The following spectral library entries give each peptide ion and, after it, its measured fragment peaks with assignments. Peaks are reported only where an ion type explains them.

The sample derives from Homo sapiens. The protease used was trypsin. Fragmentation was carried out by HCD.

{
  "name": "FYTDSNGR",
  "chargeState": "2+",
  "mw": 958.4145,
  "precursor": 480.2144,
  "MZ": [812.356, 794.341, 649.292, 631.281, 548.245, 433.217, 397.676, 311.140, 283.145, 232.141, 175.119, 158.093, 136.076, 120.081, 112.088, 88.040, 87.056, 74.061],
  "height": [7, 4, 57, 3, 14, 30, 7, 8, 61, 3, 54, 8, 86, 100, 17, 11, 7, 10],
  "annotation": ["y_7", "y_7-18", "y_6", "y_6-18", "y_5", "y_4", "y_7-18^2+", "b_2", "a_2", "y_2", "y_1", "y_1-17", "imm(Y)", "imm(F)", "imm(R-17)", "imm(D)", "imm(N)", "imm(T)"]
}
Chance of being right: 0.99

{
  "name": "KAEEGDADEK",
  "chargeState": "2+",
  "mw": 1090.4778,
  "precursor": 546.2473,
  "MZ": [963.389, 945.368, 892.348, 874.339, 816.332, 763.310, 634.269, 630.272, 537.733, 462.223, 329.185, 276.156, 258.146, 200.140, 183.114, 147.113, 130.087, 129.103, 102.056, 101.108, 84.082],
  "height": [25, 4, 10, 6, 25, 8, 10, 5, 9, 13, 4, 33, 41, 5, 6, 33, 16, 92, 6, 6, 100],
  "annotation": ["y_9", "b_9", "y_8", "y_8-18", "b_8", "y_7", "y_6", "b_6", "precursor-17^2+", "y_4", "b_3", "y_2", "y_2-18", "b_2", "b_2-17", "y_1", "y_1-17", "y_1-18", "imm(E)", "a_1", "imm(K-17)"]
}
Chance of being right: 0.99

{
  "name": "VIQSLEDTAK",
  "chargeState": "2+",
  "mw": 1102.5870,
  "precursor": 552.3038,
  "MZ": [891.442, 874.419, 873.425, 763.383, 676.355, 563.266, 437.221, 434.227, 319.199, 218.151, 213.160, 201.124, 200.140, 185.165, 147.113, 130.087, 129.103, 102.056, 101.072, 88.040, 86.097, 84.082, 84.045],
  "height": [12, 18, 5, 22, 7, 10, 17, 10, 11, 7, 17, 11, 12, 66, 21, 12, 27, 21, 27, 7, 100, 31, 19],
  "annotation": ["y_8", "y_8-17", "y_8-18", "y_7", "y_6", "y_5", "y_8-18^2+", "y_4", "y_3", "y_2", "b_2", "y_2-17", "y_2-18", "a_2", "y_1", "y_1-17", "y_1-18", "imm(E)", "imm(Q)", "imm(D)", "imm(L/I)", "imm(K-17)", "imm(E-18)"]
}
Chance of being right: 0.90

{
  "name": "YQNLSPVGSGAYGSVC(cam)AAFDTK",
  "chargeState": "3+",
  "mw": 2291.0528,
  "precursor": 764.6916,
  "MZ": [1218.550, 1074.529, 1055.483, 1037.476, 1003.492, 998.467, 911.432, 812.362, 802.417, 703.336, 652.335, 634.320, 606.289, 589.267, 588.279, 581.293, 519.260, 510.257, 491.259, 469.241, 406.173, 363.189, 341.183, 315.167, 303.113, 297.156, 292.130, 275.104, 254.150, 248.161, 216.098],
  "height": [46, 21, 100, 14, 11, 36, 36, 94, 15, 11, 39, 10, 28, 14, 21, 38, 23, 40, 10, 17, 28, 31, 10, 13, 18, 9, 50, 12, 12, 51, 9],
  "annotation": ["y_11", "b_11", "y_10", "y_10-18", "b_10", "y_9", "y_8", "y_7", "b_7", "b_6", "y_6", "y_6-18", "b_5", "b_5-17", "b_5-18", "y_5", "b_4", "y_4", "a_4", "int PVGSGA", "b_3", "y_3", "int SPVG", "int NLS", "int C(cam)AA", "int NLS-18", "b_2", "b_2-17", "int PVG", "y_2", "int SGA"]
}
Chance of being right: 0.99